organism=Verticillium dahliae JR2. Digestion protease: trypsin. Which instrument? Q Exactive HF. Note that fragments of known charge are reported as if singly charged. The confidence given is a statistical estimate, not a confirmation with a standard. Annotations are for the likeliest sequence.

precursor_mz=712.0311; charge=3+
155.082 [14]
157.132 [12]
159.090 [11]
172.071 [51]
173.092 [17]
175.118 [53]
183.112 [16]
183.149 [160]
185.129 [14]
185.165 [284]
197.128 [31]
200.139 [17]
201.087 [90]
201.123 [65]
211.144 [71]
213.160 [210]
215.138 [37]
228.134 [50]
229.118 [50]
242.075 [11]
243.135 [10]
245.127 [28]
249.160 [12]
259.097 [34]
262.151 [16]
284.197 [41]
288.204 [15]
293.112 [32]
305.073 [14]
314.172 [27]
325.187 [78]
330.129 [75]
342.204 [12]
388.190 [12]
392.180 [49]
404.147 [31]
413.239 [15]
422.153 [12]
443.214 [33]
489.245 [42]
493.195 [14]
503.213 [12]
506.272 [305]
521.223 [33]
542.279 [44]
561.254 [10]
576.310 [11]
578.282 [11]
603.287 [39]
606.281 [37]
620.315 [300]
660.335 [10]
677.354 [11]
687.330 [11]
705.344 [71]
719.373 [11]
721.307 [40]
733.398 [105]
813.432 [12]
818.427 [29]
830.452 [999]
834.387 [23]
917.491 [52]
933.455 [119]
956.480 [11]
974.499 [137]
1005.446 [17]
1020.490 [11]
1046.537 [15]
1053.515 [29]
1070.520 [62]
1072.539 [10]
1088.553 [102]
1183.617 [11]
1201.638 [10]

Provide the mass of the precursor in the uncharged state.
2133.071 Da, calculated as (m/z − 1.00728) × 3.

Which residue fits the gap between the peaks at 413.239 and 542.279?
Taking the difference yields 129.040, in agreement with glutamate (E), residue mass 129.043.

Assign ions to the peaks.
y1 at 175.118; y2 at 262.151; y4 at 506.272; y5 at 620.315; y6 at 733.398; y7 at 830.452; y8 at 917.491; y9 at 974.499; y10 at 1088.553; y11 at 1201.638; b2 at 213.160; b3 at 284.197; b4 at 413.239; b5 at 542.279; b6 at 705.344; b7 at 818.427; b8 at 933.455; b9 at 1046.537; y2-NH3 at 245.127; y4-NH3 at 489.245; y5-NH3 at 603.287; y7-NH3 at 813.432; y11-H2O at 1183.617; b6-H2O at 687.330; a2 at 185.165; a6 at 677.354; int(LA-CO) at 157.132; int(NG) at 172.071; int(AE-CO) at 173.092; int(PI-CO) at 183.149; int(LA) at 185.129; int(IN-CO) at 200.139; int(AE) at 201.087; int(LD-CO) at 201.123; int(PI) at 211.144; int(IN) at 228.134; int(LD) at 229.118; int(EY) at 293.112; int(LAE) at 314.172; int(PIN) at 325.187; int(AEE) at 330.129; int(LDI) at 342.204; int(YLD) at 392.180; int(EEY-H2O) at 404.147; int(EEY) at 422.153; int(LAEE) at 443.214; int(AEEY) at 493.195; int(EYLD) at 521.223

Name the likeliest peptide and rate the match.
VLAEEYLDINGSPINPFSR
How sure: 99%